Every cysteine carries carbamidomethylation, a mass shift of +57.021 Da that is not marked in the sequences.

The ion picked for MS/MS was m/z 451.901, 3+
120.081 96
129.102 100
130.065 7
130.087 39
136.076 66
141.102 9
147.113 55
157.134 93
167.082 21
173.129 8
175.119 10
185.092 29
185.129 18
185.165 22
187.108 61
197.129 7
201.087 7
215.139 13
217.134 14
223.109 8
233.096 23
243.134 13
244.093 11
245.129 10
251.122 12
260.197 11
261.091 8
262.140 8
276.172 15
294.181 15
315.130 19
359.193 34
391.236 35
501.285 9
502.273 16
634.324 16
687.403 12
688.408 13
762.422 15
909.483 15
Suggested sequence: ALEMFKDQPFK
Probability correct: 0.99
Other candidates: none found
Mods: none; Calculated monoisotopic mass: 1352.6799 Da; Bonds covered: 7 of 10; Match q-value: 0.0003; From protein: Threonine--tRNA ligase (thrS, Q73NR2); Residues whose order the peaks leave open: A1-L2, E3-M4, D7-Q8
Assignments:
147.113  y1+
294.181  y2+
391.236  y3+
634.324  y5+
762.422  y6+
909.483  y7+
185.129  b2+
129.102  y1-H2O+
130.087  y1-NH3+
276.172  y2-H2O+
501.285  y4-H2O+
502.273  y4-NH3+
157.134  a2+
215.139  int LE-CO
217.134  int PF-CO
233.096  int EM-CO
243.134  int LE
244.093  int DQ
245.129  int PF
261.091  int EM
120.081  imm(F)

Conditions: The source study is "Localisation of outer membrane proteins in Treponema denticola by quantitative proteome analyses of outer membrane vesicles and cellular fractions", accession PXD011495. The sample under study is from Treponema denticola ATCC 35405. Recorded for this sample: strain: ATCC 35405. The sample was digested using trypsin. Acquired on Q Exactive with HCD.